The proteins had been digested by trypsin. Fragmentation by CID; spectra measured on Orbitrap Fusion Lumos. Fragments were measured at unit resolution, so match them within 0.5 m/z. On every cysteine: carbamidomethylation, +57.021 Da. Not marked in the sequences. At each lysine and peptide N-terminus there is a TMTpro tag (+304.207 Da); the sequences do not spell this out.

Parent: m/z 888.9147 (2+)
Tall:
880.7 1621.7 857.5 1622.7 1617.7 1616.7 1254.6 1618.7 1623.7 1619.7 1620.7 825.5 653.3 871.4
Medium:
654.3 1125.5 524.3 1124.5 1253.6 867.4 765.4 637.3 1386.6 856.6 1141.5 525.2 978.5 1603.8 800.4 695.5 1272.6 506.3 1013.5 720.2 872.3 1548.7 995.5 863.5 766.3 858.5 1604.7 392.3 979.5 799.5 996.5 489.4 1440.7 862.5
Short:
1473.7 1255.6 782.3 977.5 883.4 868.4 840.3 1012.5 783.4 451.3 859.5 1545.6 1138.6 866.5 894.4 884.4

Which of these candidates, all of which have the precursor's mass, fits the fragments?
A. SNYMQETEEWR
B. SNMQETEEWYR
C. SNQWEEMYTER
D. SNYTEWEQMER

SNMQETEEWYR, choice B.

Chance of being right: 99%
Fragment matches: b1 (392.3); b2 (506.3); y3 (524.3); b3 (637.3); y4 (653.3); b4 (765.4); b4 isotope (766.3); y5 (782.3); y6 (883.4); b5 (894.4); b6-H2O (977.5); b6-NH3 (978.5); b6-NH3 isotope (979.5); b6 (995.5); y7 (1012.5); b7 (1124.5); b8 (1253.6)